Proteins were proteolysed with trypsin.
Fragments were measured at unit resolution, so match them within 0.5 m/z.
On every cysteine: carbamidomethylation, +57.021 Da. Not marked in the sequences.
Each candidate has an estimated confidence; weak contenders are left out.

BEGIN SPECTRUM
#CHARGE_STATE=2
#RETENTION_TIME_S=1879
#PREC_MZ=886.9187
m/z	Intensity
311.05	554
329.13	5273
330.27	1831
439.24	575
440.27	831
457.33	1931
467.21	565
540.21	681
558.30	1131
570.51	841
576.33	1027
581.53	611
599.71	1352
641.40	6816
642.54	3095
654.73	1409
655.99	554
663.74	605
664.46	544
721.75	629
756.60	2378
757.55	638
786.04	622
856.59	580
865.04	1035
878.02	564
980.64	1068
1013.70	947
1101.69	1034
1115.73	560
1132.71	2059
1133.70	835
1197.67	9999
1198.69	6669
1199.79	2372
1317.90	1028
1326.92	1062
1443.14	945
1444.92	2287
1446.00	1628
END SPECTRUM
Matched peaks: 329.13 -> y3 +PGR, 457.33 -> y4 +Q, 570.51 -> y5 +L, 641.40 -> y6 +A, 756.60 -> y7 +D, 1013.70 -> y9 +EK, 1197.67 -> y11 +PS, 599.71 -> y11++, 1326.92 -> y12 +E, 721.75 -> y13++ +D, 786.04 -> y14++ +E, 576.33 -> b5, 1132.71 -> b10, 1444.92 -> b13 +ALQ, 439.24 -> y4-H2O, 440.27 -> y4-NH3, 558.30 -> b5-H2O, 1115.73 -> b10-NH3, 878.02 -> precursor-H2O++, 642.54 -> y6 isotope, 757.55 -> y7 isotope, 1133.70 -> b10 isotope, 1198.69 -> y11 isotope, 1446.00 -> b13 isotope
Peptide matches:
  TTEDEPSEKDALQPGR, 0.99
Modified residues: none
Formula: C72H117N21O31
Precursor error: +0.2 ppm
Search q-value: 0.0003